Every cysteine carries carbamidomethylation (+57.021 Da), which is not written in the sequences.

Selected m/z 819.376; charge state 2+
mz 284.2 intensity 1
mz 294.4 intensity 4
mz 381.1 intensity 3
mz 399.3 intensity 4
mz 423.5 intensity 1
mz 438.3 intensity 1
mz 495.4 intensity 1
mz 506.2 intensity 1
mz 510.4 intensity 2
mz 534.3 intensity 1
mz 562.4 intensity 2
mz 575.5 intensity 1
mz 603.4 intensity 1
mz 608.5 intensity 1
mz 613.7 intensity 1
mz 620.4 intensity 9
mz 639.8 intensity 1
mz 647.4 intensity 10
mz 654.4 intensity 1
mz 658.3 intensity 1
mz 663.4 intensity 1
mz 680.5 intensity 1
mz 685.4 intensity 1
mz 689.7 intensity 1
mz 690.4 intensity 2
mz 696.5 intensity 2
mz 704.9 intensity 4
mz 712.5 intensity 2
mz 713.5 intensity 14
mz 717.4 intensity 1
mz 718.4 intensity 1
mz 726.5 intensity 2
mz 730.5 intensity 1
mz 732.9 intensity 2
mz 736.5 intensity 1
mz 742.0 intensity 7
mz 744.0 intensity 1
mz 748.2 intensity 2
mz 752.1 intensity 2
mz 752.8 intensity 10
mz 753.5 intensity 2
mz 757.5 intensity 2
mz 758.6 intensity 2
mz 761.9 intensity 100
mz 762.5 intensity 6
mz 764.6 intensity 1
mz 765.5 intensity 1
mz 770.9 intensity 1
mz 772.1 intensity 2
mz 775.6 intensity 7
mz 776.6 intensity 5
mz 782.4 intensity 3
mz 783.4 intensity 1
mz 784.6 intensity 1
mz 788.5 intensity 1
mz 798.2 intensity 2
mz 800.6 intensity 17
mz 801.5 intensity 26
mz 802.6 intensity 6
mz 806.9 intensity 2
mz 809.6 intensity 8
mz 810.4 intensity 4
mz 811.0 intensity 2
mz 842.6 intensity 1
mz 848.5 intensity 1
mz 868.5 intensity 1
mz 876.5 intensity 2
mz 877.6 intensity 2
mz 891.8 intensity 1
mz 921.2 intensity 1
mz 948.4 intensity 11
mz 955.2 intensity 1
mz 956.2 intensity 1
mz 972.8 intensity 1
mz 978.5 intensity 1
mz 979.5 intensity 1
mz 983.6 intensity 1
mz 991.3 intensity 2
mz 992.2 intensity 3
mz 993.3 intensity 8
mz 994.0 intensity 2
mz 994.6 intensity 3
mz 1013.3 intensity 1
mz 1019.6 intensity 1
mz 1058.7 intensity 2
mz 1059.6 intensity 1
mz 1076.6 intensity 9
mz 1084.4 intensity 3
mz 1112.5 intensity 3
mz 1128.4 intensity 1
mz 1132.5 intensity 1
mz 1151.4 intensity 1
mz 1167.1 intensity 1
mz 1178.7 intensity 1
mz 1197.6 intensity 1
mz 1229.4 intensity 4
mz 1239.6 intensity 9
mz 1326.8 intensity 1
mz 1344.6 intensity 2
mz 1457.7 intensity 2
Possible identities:
#1 DPWYQWDHSELR(+6.02) (almost certain, 99%)
Elemental formula: C69[13C]6H98N20O22 | Monoisotopic mass: 1636.7366 Da | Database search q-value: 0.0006 | Precursor neutral mass: 1636.737 Da | Residues whose order the peaks leave open: S9-E10, L11-R12
Annotated peaks: 294.4: y2, 510.4: y4, 647.4: y5, 762.5: y6, 948.4: y7, 1076.6: y8, 1239.6: y9, 620.4: y9(2+), 713.5: y10(2+), 761.9: y11(2+), 399.3: b3, 1344.6: b10, 1058.7: y8-H2O, 752.8: y11-H2O(2+), 381.1: b3-H2O

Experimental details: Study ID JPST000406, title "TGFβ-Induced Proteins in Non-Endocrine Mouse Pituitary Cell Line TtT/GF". organism=Mus musculus. Sample details: strain: TtT/GF; material: cultured cells; silac mix: vehicle (light) and TGFβ (heavy); fraction: fraction 3. For digestion, trypsin was used. These spectra were measured on LTQ Orbitrap. Fragments were measured at unit resolution, so match them within 0.5 m/z.